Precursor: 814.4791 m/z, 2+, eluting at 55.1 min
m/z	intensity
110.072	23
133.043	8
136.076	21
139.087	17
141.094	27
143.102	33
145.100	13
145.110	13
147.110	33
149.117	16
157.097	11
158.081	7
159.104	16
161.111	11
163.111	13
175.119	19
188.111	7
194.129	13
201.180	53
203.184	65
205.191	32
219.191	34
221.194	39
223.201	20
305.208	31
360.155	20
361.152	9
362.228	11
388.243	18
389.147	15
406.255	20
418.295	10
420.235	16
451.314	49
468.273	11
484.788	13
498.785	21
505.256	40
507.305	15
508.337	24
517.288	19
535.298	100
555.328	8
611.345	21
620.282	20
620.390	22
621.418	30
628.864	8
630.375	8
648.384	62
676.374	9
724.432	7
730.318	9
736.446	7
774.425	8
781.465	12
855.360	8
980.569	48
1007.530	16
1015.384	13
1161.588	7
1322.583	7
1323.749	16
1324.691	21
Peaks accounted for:
- b2, 535.298
- b3, 648.384
- y1, 451.314
- y6, 980.569
- y3, 621.418
- y2, 508.337
- a3, 620.390
- int PFD, 360.155
- b1, 406.255
- b2-H2O, 517.288
- b6, 1007.530
- a2, 507.305
- b3-H2O, 630.375
- y4, 736.446
Ranked matches: {"[+304.2054]-TEIPFDLGK[+304.2054]": "confident"}
Mods: an iTRAQ 8-plex tag on the N-terminus and an iTRAQ 8-plex tag on K9
Elemental formula: C61[13C]14H122N16[15N]2O21
Explained intensity: 32%
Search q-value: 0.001
Measured neutral mass: 1626.944 Da
Stretches of unproven order: P4-F5

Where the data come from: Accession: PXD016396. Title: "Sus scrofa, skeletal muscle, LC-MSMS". Sample: Sus scrofa domesticus. The proteins had been digested by trypsin. Mass spectrometer Orbitrap Fusion, fragmentation HCD.